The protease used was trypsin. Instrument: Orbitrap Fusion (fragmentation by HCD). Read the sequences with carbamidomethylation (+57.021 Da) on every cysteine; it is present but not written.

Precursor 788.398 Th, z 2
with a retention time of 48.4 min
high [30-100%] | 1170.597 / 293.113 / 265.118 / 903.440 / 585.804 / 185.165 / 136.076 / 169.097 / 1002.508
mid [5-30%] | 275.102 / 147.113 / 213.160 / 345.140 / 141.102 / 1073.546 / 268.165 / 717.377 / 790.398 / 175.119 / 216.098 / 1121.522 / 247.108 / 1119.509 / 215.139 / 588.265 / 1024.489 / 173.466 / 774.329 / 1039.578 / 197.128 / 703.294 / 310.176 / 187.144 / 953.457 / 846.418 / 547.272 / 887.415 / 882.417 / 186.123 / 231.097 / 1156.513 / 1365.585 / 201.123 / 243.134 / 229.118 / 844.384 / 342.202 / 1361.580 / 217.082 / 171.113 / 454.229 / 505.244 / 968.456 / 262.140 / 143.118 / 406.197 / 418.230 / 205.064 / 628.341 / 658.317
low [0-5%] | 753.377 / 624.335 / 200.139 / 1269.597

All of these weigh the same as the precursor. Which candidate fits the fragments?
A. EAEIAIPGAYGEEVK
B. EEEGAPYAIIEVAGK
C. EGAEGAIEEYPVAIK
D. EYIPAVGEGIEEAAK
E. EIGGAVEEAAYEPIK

Answer D: EYIPAVGEGIEEAAK. How many b and y ions match? 1 for A, 1 for B, 1 for C, 12 for D and 2 for E.

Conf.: 0.99
Annotated peaks: 1170.597 [y12], 293.113 [b2], 265.118 [a2], 903.440 [y9], 585.804 [y12^2+], 136.076 [Imm-Y], 169.097 [internal-PA], 1002.508 [y10], 275.102 [b2-18], 147.113 [y1], 141.102 [internal-PA-28], 1073.546 [y11], 268.165 [internal-PAV], 717.377 [y7], 215.139 [internal-IE-28], 846.418 [y8], 547.272 [y5], 201.123 [y2-17], 243.134 [internal-IE], 171.113 [internal-AV], 454.229 [internal-PAVGE], 143.118 [internal-AV-28], 406.197 [b3], 418.230 [y4], 200.139 [y2-18], 1269.597 [b12-18]
Probable co-eluting peptide: VLTDEELADYYDK (2+, m/z 787.37): 213.160 [b2], 262.140 [y2], 588.265 [y4], 703.294 [y5], 774.329 [y6], 887.415 [y7], 1361.580 [y11]